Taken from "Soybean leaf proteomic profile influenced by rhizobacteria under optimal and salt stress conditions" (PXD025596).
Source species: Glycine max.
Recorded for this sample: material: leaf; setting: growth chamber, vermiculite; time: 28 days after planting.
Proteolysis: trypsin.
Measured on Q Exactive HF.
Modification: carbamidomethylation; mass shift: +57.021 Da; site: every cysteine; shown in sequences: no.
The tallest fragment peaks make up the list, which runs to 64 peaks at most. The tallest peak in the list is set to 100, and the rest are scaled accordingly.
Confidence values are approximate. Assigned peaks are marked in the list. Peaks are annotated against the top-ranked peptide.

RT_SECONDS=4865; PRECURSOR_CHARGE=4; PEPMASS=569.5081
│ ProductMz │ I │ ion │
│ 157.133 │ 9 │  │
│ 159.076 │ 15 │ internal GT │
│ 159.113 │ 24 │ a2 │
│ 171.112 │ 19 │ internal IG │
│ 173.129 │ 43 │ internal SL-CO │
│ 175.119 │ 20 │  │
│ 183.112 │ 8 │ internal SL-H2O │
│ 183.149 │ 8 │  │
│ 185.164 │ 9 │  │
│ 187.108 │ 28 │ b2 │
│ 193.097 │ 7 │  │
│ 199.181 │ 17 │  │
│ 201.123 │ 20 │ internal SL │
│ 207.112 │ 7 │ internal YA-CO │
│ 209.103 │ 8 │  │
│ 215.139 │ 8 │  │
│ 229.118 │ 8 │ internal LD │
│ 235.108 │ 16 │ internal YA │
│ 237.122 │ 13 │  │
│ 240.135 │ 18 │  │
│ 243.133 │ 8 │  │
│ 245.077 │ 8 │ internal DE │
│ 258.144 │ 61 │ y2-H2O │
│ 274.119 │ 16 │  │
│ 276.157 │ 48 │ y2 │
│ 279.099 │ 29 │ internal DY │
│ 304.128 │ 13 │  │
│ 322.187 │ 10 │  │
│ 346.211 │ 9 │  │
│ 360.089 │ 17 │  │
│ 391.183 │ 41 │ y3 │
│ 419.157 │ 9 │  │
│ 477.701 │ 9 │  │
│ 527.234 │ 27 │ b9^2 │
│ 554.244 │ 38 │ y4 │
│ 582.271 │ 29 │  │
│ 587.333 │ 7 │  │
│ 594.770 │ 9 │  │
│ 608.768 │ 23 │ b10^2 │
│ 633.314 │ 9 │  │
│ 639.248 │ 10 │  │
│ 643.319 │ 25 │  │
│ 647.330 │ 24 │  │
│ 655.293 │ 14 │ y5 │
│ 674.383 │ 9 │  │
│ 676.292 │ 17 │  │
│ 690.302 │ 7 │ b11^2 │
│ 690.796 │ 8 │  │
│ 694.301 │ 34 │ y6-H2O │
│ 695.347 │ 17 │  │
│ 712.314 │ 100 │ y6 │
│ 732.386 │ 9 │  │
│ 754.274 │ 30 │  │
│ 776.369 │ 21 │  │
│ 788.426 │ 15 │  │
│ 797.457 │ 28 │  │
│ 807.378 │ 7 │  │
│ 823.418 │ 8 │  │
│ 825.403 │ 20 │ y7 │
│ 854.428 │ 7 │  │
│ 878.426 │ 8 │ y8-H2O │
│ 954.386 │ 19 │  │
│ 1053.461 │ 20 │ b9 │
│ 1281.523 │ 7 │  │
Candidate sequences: {"VSLDDDRHDYYAIGTYDEK": "65%", "VSLDDDRHDYYALGTYDEK": "30%"}
The sequence fits with Ile and with Leu.